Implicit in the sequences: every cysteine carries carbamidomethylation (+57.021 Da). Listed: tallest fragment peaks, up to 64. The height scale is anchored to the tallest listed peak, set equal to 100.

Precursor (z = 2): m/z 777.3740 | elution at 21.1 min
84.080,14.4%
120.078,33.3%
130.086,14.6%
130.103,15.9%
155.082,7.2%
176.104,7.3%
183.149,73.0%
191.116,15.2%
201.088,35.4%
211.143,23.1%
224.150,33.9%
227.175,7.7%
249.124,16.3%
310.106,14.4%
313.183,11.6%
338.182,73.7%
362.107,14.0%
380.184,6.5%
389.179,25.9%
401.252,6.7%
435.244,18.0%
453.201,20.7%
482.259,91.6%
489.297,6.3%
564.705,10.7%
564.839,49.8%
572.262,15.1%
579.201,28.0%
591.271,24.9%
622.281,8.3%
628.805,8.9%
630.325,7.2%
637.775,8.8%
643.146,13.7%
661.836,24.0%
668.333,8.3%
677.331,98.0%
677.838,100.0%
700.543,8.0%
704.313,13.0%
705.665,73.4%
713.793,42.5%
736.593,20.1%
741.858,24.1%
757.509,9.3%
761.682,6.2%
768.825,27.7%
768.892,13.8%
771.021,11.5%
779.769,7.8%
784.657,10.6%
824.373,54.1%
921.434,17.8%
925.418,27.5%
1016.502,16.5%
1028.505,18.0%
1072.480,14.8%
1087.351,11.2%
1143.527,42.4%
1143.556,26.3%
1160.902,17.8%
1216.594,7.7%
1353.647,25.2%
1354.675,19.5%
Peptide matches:
- AEPLAFTFSHDYR - near certain, 99%
Modifications: none
Precursor mass error: +1.5 ppm
Bond coverage: 9 of 12
Measured neutral mass: 1552.733 Da
Order taken from the database: F8-H10, Y12-R13
Marked peaks: y2 338.18, y3 453.20, y6 824.37, y7 925.42, y8 1072.48, y9 1143.53, y9^2 572.26, y10^2 628.81, y11 1353.65, y11^2 677.33, y12^2 741.86, b2 201.09, b5 482.26, y11-18^2 668.33, imm. F 120.08, y11^2+i 677.84

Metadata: Peptides were generated by digestion with trypsin. Tandem mass spectra were obtained by CID.